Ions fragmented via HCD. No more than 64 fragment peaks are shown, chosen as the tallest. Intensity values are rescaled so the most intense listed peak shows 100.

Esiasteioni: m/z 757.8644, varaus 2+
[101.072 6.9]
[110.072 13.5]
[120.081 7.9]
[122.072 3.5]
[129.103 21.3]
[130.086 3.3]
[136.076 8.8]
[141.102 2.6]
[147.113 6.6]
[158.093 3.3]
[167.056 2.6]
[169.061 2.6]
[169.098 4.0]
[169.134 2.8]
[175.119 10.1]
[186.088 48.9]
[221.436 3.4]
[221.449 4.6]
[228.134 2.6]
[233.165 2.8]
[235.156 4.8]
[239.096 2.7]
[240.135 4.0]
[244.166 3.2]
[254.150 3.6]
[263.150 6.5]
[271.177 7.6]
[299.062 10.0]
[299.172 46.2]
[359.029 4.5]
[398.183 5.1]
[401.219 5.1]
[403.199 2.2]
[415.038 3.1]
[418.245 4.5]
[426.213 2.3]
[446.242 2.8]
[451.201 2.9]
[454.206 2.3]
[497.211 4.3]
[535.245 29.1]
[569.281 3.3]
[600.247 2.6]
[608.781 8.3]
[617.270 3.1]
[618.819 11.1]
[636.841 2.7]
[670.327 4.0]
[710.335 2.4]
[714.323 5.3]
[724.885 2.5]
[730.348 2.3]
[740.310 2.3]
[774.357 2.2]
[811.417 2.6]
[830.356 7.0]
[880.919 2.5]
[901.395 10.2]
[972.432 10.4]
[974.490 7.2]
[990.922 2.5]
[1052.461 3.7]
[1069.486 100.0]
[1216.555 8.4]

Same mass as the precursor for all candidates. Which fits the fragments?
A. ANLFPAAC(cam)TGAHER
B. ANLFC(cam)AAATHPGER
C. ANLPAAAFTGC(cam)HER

A: ANLFPAAC(cam)TGAHER.

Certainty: confident
Peaks accounted for: [(110.072, "imm H"), (120.081, "imm F"), (141.102, "internal PA-CO"), (158.093, "a2"), (169.061, "b2-NH3"), (169.098, "internal PA"), (175.119, "y1"), (186.088, "b2"), (228.134, "internal NL"), (240.135, "internal PAA"), (271.177, "a3"), (299.172, "b3"), (418.245, "a4"), (446.242, "b4"), (451.201, "y8(2+)"), (535.245, "y10(2+)"), (569.281, "y5"), (608.781, "y11(2+)"), (670.327, "y6"), (830.356, "y7"), (901.395, "y8"), (972.432, "y9"), (1052.461, "y10-NH3"), (1069.486, "y10"), (1216.555, "y11")]